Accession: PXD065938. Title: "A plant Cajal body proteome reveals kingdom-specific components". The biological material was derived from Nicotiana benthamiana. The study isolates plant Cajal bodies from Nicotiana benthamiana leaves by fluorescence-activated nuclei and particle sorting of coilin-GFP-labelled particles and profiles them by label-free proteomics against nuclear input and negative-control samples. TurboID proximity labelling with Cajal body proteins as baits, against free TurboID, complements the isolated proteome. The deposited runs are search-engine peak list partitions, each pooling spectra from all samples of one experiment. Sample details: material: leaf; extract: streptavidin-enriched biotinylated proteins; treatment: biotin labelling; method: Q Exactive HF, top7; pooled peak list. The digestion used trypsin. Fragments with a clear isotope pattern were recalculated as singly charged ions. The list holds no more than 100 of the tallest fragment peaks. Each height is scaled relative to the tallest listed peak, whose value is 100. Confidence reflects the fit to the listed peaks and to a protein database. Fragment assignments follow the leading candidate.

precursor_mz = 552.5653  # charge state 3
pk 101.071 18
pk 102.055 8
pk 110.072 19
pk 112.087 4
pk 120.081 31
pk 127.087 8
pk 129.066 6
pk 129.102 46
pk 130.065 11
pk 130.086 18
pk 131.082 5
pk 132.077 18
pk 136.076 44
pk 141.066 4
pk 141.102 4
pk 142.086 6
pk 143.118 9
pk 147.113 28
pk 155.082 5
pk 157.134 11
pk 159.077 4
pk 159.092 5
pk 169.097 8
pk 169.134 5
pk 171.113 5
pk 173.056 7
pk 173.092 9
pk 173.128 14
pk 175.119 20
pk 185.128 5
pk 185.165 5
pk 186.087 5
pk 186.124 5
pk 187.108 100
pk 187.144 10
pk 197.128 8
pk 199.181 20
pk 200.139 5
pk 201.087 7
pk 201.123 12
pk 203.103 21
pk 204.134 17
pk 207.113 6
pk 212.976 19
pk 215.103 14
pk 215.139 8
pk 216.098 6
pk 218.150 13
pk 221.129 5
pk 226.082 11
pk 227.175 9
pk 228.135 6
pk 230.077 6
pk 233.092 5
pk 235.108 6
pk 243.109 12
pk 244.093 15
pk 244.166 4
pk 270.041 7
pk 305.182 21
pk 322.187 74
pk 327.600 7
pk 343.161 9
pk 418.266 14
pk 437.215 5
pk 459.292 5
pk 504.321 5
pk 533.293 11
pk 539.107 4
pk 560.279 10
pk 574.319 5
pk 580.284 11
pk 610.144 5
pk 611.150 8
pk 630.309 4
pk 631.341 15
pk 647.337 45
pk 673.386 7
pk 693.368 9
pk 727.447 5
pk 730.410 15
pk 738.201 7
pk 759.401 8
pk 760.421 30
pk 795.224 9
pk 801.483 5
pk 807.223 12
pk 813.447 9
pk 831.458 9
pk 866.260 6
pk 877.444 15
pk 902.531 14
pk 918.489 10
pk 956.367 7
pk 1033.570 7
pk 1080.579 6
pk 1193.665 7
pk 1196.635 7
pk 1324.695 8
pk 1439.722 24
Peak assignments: 101.07 = immonium Q, 129.10 = y_1-18, 130.09 = y_1-17, 147.11 = y_1, 186.12 = y_2-18, 187.11 = y_2-17, 201.12 = y_4-17^2, 204.13 = y_2, 226.08 = b_2-17, 243.11 = b_2, 305.18 = y_3, 343.16 = int IND, 418.27 = y_4, 533.29 = y_5, 539.11 = b_4, 610.14 = b_5, 630.31 = y_6-17, 647.34 = y_6, 738.20 = b_6, 760.42 = y_7, 807.22 = b_7-18, 813.45 = y_8-18, 831.46 = y_8, 918.49 = y_9
ID: NQQDAQSAINDLTGK plus an iron(III) ion in place of three protons (+52.911 Da), site not determined
Probability correct: 0.90